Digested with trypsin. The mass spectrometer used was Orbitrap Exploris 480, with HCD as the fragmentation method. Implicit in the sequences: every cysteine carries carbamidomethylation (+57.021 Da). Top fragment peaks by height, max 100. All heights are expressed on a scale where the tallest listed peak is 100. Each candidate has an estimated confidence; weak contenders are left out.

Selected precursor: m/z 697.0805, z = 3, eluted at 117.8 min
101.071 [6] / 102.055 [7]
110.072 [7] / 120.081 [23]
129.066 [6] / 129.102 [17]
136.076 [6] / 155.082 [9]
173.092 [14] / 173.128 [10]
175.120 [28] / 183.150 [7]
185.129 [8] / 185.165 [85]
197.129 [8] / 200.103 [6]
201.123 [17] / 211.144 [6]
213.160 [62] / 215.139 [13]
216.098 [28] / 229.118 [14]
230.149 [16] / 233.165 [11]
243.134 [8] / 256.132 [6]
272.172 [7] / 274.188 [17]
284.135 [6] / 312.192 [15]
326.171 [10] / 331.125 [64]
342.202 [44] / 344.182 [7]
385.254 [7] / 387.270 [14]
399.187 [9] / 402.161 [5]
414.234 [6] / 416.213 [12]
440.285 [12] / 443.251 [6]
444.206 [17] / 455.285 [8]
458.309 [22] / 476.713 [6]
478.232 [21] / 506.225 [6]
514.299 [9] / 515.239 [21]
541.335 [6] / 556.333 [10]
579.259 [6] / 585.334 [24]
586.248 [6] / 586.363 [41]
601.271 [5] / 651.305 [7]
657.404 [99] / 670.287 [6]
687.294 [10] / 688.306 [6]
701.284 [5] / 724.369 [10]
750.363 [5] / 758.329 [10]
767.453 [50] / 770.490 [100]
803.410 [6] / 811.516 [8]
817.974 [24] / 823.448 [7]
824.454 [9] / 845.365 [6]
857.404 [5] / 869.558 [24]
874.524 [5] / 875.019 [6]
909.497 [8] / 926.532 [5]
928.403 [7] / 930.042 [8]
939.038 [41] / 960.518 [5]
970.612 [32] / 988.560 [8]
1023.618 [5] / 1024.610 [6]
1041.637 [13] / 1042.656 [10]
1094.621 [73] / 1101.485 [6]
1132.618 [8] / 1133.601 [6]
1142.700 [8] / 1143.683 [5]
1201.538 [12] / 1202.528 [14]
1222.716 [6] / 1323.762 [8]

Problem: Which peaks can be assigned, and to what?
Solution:
| m/z | ion |
|---|---|
| 175.120 | y1 +R |
| 272.172 | y2 +P |
| 385.254 | y3 +I |
| 514.299 | y4 +E |
| 585.334 | y5 +A |
| 926.532 | y8 +DII |
| 1094.621 | y10 +PA |
| 1222.716 | y11 +K |
| 1323.762 | y12 +T |
| 767.453 | y14++ +PL |
| 817.974 | y15++ +T |
| 874.524 | y16++ +I |
| 939.038 | y17++ +E |
| 213.160 | b2 +IV |
| 342.202 | b3 +E |
| 455.285 | b4 +I |
| 556.333 | b5 +T |
| 909.497 | y8-NH3 |
| 930.042 | y17-H2O++ |
| 185.165 | a2 |
| 312.192 | int. ITP |
| 326.171 | int. EIT-H2O |
| 344.182 | int. EIT |
| 440.285 | int. PLTK |
| 443.251 | int. VEIT |
| 102.055 | Imm-E |
| 875.019 | y16++ M+1 |

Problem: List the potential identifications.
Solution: IVEITPLTKPADIIAEIPR (0.99)
Probable second peptide in the scan: TNDIAGDGTTTATVLAQAIVR (3+), giving b2 216.098, y2 274.188, b3 331.125, y3 387.270, b4 444.206, y4 458.309, y5 586.363, y6 657.404, b7 687.294, y7 770.490, b9 845.365, y8 869.558, y10 1041.637